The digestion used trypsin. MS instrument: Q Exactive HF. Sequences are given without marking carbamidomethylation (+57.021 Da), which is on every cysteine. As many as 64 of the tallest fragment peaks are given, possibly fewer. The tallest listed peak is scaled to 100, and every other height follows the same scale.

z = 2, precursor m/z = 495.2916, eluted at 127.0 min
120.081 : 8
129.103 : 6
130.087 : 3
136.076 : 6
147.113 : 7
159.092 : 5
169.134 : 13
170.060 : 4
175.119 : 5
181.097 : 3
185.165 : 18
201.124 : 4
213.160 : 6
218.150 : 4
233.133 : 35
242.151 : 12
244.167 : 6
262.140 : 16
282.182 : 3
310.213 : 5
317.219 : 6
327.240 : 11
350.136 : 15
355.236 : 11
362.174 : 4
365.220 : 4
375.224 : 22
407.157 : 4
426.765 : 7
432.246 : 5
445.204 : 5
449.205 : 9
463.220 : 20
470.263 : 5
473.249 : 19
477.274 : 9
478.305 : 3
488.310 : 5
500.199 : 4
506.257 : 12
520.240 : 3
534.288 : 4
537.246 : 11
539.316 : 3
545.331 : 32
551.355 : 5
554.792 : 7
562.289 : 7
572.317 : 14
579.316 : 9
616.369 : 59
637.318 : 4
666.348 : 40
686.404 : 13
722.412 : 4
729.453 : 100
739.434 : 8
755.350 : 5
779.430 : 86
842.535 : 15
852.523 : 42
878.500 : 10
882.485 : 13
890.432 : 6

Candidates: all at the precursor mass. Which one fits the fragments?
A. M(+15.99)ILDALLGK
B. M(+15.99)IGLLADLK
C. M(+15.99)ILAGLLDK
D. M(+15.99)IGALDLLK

M(+15.99)ILAGLLDK, option C.

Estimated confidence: 0.99
Peak annotations: 729.453 = y7; 616.369 = y6; 233.133 = a2; 545.331 = y5; 375.224 = y3; 262.140 = y2; 842.535 = y8; 242.151 = int(LAG); 355.236 = int(ILAG); 147.113 = y1; 129.103 = y1-H2O; 551.355 = b6-CH4SO; 488.310 = y4; 310.213 = b3-CH4SO; 130.087 = y1-NH3